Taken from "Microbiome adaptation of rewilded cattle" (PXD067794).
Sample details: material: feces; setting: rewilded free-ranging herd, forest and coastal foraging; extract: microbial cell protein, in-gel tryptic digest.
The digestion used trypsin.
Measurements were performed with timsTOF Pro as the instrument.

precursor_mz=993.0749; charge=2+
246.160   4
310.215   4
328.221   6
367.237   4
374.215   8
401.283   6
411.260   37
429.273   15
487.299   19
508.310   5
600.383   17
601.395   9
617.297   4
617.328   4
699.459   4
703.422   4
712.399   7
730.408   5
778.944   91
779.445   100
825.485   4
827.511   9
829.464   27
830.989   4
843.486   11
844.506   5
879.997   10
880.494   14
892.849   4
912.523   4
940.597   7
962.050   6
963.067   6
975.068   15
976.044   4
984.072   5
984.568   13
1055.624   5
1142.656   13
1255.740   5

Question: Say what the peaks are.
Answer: 246.160 = y2 +AR, 374.215 = y3 +Q, 487.299 = y4 +I, 600.383 = y5 +I, 699.459 = y6 +V, 827.511 = y7 +Q, 940.597 = y8 +I, 1055.624 = y9 +D, 1142.656 = y10 +S, 1255.740 = y11 +L, 778.944 = y14++ +PGF, 829.464 = y15++ +T, 879.997 = y16++ +T, 328.221 = b3 +ILT, 429.273 = b4 +T, 730.408 = b7 +PGF, 843.486 = b8 +L, 310.215 = b3-H2O, 411.260 = b4-H2O, 508.310 = b5-H2O, 712.399 = b7-H2O, 825.485 = b8-H2O, 912.523 = b9-H2O, 984.072 = precursor-H2O++, 984.568 = precursor-NH3++, 617.297 = int(PGFLSD), 779.445 = y14++ iso1, 880.494 = y16++ iso1

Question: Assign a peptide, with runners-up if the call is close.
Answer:
1. ILTTPGFLSDIQVIIQAR (very strong)

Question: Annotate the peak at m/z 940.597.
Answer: The signal at m/z 940.597 is annotated y8: the last 8 residues (IQVIIQAR), charge 1+.